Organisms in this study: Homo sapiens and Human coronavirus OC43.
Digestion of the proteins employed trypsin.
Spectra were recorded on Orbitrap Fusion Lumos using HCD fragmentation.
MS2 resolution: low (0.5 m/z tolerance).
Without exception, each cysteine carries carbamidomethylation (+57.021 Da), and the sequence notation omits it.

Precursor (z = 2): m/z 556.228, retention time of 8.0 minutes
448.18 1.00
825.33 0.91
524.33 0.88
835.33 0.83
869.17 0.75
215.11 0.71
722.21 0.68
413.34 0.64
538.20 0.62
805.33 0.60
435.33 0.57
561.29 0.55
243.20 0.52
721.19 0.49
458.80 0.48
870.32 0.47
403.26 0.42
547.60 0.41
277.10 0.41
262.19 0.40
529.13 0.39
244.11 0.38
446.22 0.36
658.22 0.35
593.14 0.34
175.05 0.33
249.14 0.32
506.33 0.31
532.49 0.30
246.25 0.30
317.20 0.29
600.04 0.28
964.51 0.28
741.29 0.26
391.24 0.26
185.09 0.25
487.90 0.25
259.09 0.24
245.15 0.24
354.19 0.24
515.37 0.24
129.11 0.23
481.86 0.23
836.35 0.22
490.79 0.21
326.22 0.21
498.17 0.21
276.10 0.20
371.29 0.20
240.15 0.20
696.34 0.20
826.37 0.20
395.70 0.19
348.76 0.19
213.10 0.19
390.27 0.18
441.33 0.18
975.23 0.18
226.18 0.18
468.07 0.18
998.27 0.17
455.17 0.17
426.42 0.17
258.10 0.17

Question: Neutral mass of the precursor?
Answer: The neutral mass is 1110.441 Da, from (m/z − 1.00728) × 2.

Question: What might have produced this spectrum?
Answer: M[Oxidation]ENCLGESR
Match probability: 0.99
Other possibilities: none

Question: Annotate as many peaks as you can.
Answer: 175.05 y1 | 249.14 a2 | 259.09 b2-18 | 262.19 y2 | 277.10 b2 | 391.24 y3 or b3 | 448.18 y4 | 561.29 y5 | 721.19 b6 or y6 | 835.33 y7 | 836.35 y7 isotope | 964.51 y8